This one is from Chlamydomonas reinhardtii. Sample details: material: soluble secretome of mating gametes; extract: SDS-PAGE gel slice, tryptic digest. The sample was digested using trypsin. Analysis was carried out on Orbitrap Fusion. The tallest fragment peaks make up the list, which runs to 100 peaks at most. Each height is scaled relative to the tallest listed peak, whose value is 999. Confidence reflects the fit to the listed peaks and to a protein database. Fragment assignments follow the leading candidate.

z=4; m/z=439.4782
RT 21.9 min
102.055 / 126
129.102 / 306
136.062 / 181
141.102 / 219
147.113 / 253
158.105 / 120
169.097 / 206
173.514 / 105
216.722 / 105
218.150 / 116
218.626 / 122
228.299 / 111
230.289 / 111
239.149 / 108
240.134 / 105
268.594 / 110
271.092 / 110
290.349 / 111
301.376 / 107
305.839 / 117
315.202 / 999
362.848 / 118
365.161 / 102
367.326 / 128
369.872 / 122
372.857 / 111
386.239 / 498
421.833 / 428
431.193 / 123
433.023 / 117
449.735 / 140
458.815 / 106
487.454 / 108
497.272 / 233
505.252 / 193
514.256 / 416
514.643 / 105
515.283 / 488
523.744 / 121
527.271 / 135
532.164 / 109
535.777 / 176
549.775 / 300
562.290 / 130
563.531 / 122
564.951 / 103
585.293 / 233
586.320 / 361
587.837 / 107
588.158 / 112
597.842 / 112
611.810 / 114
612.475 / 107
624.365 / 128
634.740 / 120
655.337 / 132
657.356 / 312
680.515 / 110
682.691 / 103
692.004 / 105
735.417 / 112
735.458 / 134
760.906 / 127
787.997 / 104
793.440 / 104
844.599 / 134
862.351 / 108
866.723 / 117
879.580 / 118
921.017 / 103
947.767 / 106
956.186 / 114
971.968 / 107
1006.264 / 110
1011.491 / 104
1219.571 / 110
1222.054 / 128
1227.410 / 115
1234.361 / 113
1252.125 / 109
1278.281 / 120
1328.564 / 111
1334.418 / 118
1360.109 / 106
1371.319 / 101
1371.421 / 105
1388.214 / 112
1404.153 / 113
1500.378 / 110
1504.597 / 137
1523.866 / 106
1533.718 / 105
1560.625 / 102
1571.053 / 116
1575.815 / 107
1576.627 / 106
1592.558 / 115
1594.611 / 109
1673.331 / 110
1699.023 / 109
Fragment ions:
- 102.06: imm E
- 129.10: y1-H2O
- 147.11: y1
- 158.11: y3(2+)
- 218.15: y2
- 240.13: internal-APA
- 315.20: y3
- 386.24: y4
- 449.74: b8(2+)
- 497.27: y5-H2O
- 505.25: b9-H2O(2+)
- 514.26: b9(2+)
- 515.28: y5
- 549.78: b10(2+)
- 585.29: b11(2+)
- 586.32: y6
- 611.81: b12-H2O(2+)
- 657.36: y7
Putative peptide: KDEKPATQEAAAEAPAK (confidence 0.99)
Modified residues: none | Chemical formula: C74H123N21O28 | Error: -0.5 ppm | Intensity explained: 35% | Backbone bonds with an ion: 9 of 16 | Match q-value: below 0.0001 | Residues whose order the peaks leave open: K1-Q8